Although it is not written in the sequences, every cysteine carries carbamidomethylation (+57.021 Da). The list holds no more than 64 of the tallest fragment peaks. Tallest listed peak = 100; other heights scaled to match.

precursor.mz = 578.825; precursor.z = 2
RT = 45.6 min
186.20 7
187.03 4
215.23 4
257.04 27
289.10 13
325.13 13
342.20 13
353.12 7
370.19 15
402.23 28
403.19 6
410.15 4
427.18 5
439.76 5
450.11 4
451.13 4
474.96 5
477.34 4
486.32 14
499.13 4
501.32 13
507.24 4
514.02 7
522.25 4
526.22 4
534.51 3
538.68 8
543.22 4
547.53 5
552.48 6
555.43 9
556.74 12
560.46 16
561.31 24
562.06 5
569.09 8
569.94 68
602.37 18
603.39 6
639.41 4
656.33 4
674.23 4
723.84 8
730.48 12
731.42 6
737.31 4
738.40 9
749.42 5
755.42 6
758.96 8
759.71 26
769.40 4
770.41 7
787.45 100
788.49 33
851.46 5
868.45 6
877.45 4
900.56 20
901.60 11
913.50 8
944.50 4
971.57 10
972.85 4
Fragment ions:
ion	m/z
y2 +NR	289.10
y3 +I	402.23
y4 +V	501.32
y5 +T	602.37
y6 +Q	730.48
y7 +G	787.45
y8 +I	900.56
y9 +A	971.57
y9 2+	486.32
b2 +AN	186.20
b3 +A	257.04
b4 +I	370.19
b5 +G	427.18
b6 +Q	555.43
b7 +T	656.33
b8 +V	755.42
b9 +I	868.45
y7-H2O	769.40
y7-NH3	770.41
b4-NH3	353.12
b5-NH3	410.15
b7-NH3	639.41
b8-H2O	737.31
b8-NH3	738.40
b9-NH3	851.46
a4	342.20
precursor-H2O 2+	569.94
y3 isotope	403.19
y5 isotope	603.39
y6 isotope	731.42
y7 isotope	788.49
y8 isotope	901.60
Proposed peptide: ANAIGQTVINR - 99%
Mods: none
Matched intensity: 69%
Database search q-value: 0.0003
Order taken from the database: A1-N2, N10-R11

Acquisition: Species: Thermaerobacillus caldiproteolyticus. The sample: strain: 1A02591; material: culture supernatant (secretome); medium: casein medium (0.3% casein, 0.2% yeast extract, artificial seawater, pH 7.5); time: 12 h growth at 55°C; extract: TCA/acetone precipitated proteins, trypsin digest; genome: JAEILW000000000. Digestion of the proteins employed trypsin. Instrument: LTQ Orbitrap Elite; fragmentation: CID. The fragment scans are low resolution (about ±0.5 m/z).